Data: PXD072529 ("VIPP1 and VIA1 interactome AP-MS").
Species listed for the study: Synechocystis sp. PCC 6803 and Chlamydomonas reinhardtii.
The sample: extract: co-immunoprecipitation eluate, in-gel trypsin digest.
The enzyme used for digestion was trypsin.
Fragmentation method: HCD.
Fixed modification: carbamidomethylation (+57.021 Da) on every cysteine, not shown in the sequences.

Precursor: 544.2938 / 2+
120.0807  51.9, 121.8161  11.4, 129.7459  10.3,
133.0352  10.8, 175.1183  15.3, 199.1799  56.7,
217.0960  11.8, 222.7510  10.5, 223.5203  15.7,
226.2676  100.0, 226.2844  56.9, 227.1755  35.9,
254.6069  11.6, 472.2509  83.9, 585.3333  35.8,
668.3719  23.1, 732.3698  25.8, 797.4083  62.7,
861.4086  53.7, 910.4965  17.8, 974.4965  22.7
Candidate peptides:
1. ILEM[+15.9949]IPAER (prob. 0.99)
Elemental formula: C47H82N12O15S
Calculated mass: 1086.5743 Da
Explained intensity: 60%
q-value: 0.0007
Protein: Uncharacterized protein (CHLRE_13g576400v5, A8HT91)
Location: 306-314
Organism: Chlamydomonas reinhardtii
Precursor neutral mass: 1086.573 Da
Order not fixed by the main ion series: P6-E8
Identified fragments: y1 at 175.1183 | a2 at 199.1799 | b2 at 227.1755 | y4 at 472.2509 | y5 at 585.3333 | y6-CH4SO at 668.3719 | y6 at 732.3698 | y7-CH4SO at 797.4083 | y7 at 861.4086 | y8-CH4SO at 910.4965 | y8 at 974.4965